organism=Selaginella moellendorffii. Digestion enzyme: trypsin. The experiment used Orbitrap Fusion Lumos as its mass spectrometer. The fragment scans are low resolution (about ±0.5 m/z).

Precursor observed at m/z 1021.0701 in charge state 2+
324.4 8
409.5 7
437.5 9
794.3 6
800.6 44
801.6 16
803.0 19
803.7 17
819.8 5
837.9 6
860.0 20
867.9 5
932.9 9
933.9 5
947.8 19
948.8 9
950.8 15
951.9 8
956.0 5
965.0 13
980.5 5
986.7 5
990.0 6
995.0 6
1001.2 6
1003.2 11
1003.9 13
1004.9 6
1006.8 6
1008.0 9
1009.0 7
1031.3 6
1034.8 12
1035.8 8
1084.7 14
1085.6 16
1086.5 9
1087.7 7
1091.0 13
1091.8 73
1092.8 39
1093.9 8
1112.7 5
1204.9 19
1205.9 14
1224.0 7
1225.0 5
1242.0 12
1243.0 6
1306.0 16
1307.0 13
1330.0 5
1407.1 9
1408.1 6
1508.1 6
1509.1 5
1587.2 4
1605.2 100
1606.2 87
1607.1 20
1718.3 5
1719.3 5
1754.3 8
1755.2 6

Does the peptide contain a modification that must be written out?
No, none to report.

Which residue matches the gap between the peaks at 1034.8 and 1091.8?
Peak-to-peak difference 57.0; matches glycine (G), residue mass 57.0.

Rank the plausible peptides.
LPILPTTTIGSFPQTADLR
ID confidence: 99%
Lower-ranked matches: none

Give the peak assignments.
324.4: b3
409.5: a4
437.5: b4
794.3: y15-H2O^2+
800.6: y7
801.6: y7 isotope
819.8: b8-H2O
837.9: b8
860.0: y16^2+
932.9: b9-H2O
933.9: b9-H2O isotope
947.8: y8
948.8: y8 isotope
950.8: b9
951.9: b9 isotope
965.0: y18^2+
990.0: b10-H2O
1008.0: b10
1009.0: b10 isotope
1034.8: y9
1035.8: y9 isotope
1091.8: y10
1092.8: y10 isotope
1204.9: y11
1205.9: y11 isotope
1224.0: b12-H2O
1242.0: b12
1243.0: b12 isotope
1306.0: y12
1307.0: y12 isotope
1407.1: y13
1408.1: y13 isotope
1508.1: y14
1509.1: y14 isotope
1587.2: y15-H2O
1605.2: y15
1606.2: y15 isotope
1718.3: y16
1719.3: y16 isotope
1754.3: b17
1755.2: b17 isotope

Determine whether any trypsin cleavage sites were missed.
Missed sites: 0.

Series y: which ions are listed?
y7, y8, y9, y10, y11, y12, y13, y14, y15, y16 and y18.

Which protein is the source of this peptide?
5-methyltetrahydropteroyltriglutamate--homocysteine S-methyltransferase (SELMODRAFT_171028, D8RFL9), residues 430 to 448; the same sequence is also encoded elsewhere (other genes: 1).

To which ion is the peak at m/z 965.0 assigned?
m/z 965.0: y18^2+, the last 18 residues (PILPTTTIGSFPQTADLR), charge 2+.